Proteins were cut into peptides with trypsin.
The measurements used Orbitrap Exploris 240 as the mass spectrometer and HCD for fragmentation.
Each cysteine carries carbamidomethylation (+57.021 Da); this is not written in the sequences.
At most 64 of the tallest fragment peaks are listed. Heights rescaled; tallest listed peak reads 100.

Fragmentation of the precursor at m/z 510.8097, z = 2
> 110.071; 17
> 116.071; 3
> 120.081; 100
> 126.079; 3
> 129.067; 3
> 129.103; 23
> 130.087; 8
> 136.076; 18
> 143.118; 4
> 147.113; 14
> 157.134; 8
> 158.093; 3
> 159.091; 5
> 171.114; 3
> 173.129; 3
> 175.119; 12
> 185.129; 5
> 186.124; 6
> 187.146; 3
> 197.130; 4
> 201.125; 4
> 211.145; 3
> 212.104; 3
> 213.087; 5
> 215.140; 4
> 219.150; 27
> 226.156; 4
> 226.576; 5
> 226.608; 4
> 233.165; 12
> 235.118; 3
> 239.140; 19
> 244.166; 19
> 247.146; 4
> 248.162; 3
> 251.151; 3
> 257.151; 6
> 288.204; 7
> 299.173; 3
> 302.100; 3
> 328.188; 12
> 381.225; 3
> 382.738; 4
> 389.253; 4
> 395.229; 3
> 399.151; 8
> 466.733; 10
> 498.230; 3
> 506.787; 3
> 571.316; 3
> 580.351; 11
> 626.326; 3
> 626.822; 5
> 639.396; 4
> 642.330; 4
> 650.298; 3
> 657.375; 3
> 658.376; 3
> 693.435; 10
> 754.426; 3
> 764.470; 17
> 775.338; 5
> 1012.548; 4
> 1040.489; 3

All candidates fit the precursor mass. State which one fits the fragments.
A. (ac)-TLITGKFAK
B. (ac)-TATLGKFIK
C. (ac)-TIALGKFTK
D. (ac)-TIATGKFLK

Pick C, (ac)-TIALGKFTK. Matched b and y ion counts: 4 for A, 1 for B, 9 for C and 6 for D.

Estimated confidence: firm
Fragment annotation:
a1	116.071
immonium F	120.081
y1-H2O	129.103
y1-NH3	130.087
internal LG-CO	143.118
y1	147.113
internal IA-CO	157.134
internal LG	171.114
internal IA	185.129
internal GK	186.124
b2-H2O	239.140
y2	248.162
b2	257.151
b3	328.188
y7++	382.738
y3	395.229
y5	580.351
y6	693.435
y7	764.470